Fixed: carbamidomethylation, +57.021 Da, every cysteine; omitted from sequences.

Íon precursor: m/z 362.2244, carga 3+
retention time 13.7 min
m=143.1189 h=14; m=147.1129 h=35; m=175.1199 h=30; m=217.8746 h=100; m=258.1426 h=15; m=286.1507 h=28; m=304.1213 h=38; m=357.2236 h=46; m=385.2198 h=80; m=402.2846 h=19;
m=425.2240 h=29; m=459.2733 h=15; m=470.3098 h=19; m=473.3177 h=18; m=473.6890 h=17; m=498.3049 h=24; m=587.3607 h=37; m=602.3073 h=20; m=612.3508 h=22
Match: REVINAVRK
Confidence: almost certain, 99%
Close rivals: none close
Elemental formula: C46H85N17O13
Precursor mass error: +0.1 ppm
Backbone bonds with an ion: 6 of 8
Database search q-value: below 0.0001
Protein match: Collagen alpha-3(VI) chain (COL6A3, E1BB91)
Protein's organism: Bos taurus
Precursor neutral mass: 1083.651 Da
Ions assigned:
* 147.1129 = y1
* 402.2846 = y3
* 473.3177 = y4
* 587.3607 = y5
* 286.1507 = b2
* 385.2198 = b3
* 498.3049 = b4
* 612.3508 = b5
* 357.2236 = a3
* 470.3098 = a4

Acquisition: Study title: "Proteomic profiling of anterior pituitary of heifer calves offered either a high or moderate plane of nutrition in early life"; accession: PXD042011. The sample material stems from Bos taurus. Experimental condition: material: anterior pituitary; time: 21 weeks of age. Digestion was done with trypsin. The instrument in this experiment was Q Exactive HF; ions were fragmented by HCD.